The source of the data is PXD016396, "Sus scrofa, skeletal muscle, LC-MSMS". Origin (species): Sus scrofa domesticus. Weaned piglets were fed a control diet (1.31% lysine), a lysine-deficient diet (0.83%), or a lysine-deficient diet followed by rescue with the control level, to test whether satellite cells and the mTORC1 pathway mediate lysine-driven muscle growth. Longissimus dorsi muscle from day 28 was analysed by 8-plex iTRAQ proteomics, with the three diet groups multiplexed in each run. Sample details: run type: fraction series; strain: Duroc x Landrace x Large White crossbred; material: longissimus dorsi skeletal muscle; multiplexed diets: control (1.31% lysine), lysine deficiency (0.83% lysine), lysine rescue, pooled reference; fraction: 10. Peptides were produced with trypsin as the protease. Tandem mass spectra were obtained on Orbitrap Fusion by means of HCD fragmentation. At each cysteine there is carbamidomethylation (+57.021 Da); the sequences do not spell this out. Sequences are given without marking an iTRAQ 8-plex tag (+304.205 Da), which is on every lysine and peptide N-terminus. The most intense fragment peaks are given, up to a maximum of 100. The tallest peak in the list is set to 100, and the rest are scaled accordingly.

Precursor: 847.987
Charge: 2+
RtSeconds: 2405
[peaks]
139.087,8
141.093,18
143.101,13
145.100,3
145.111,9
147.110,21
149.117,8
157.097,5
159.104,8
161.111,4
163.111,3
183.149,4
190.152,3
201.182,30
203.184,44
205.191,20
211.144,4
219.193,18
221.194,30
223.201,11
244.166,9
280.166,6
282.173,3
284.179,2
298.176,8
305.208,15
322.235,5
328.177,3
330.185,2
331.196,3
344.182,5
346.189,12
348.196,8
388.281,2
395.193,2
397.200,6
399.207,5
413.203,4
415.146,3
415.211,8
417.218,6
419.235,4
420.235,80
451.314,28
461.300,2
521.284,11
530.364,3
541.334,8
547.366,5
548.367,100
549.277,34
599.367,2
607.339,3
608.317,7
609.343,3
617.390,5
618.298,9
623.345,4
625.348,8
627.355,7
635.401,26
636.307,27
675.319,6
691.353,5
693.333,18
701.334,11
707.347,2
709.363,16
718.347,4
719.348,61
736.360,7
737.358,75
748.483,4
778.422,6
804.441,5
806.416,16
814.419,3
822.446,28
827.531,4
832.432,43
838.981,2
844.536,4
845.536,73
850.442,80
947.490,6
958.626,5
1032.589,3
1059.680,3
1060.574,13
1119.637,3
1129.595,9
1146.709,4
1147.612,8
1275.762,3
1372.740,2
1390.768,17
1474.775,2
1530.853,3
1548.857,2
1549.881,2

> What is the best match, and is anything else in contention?
  DESTIPLSPK: high, 99%

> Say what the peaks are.
183.149  internal IP-CO
211.144  internal IP
280.166  internal PLS-H2O
298.176  internal PLS
420.235  b1
451.314  y1
521.284  a2
548.367  y2
549.277  b2
608.317  a3
617.390  y3-H2O
618.298  b3-H2O
635.401  y3
636.307  b3
709.363  a4
719.348  b4-H2O
737.358  b4
748.483  y4
822.446  a5
827.531  y5-H2O
832.432  b5-H2O
838.981  precursor-H2O++
845.536  y5
850.442  b5
947.490  b6
958.626  y6
1032.589  a7
1059.680  y7
1060.574  b7
1129.595  b8-H2O
1146.709  y8
1147.612  b8
1275.762  y9

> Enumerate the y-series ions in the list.
y1, y2, y3, y4, y5, y6, y7, y8 and y9.

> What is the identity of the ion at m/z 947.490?
The ion observed at m/z 947.490 is b6. It represents the first 6 residues (DESTIP), charge 1+.